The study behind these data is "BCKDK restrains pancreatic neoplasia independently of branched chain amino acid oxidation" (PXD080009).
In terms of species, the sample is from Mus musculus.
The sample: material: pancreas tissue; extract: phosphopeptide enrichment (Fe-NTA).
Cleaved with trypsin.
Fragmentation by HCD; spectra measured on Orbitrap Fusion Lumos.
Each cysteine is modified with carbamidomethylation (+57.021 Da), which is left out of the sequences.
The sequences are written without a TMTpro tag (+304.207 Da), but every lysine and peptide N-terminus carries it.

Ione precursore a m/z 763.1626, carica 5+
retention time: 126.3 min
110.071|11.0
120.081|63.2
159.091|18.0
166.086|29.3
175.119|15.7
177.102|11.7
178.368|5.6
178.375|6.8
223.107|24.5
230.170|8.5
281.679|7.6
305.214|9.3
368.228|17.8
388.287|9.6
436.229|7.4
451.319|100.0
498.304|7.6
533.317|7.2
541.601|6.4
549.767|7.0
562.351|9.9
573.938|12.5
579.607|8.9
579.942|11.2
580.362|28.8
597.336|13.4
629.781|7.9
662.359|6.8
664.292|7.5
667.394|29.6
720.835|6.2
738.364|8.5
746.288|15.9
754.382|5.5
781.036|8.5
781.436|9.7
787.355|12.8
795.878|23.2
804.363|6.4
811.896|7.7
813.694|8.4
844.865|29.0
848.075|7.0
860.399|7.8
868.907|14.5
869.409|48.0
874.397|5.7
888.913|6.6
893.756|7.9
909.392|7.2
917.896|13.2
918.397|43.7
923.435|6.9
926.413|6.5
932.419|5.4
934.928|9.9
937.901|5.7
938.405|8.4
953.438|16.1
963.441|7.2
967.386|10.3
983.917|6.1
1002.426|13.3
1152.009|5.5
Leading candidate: RLS[+79.9663]ENNCSLDDWEIGAGHLSSSAFNSEK
Estimated confidence: 85%
Elemental formula: C146[13C]14H250N41[15N]4O58PS; Theoretical neutral mass: 3810.7806 Da; Mass error: -1.0 ppm; Bond coverage: 11 of 27; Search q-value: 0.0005; Species: Mus musculus
Fragment matches:
- 110.071: Imm-H
- 120.081: Imm-F
- 159.091: Imm-W
- 281.679: y2-H2O++
- 305.214: whole tag
- 451.319: y1
- 549.767: b6++
- 562.351: y2-H2O
- 580.362: y2
- 629.781: b7++
- 664.292: b8-H2O++
- 667.394: y3
- 720.835: b9-H2O++
- 738.364: b10-H3PO4++
- 781.436: y4
- 787.355: b10++
- 795.878: b11-H3PO4++
- 813.694: b18+++
- 844.865: b11++
- 888.913: b12-H3PO4++
- 937.901: b12++
- 938.405: b12++ isotope
- 953.438: b13-H3PO4++
- 1002.426: b13++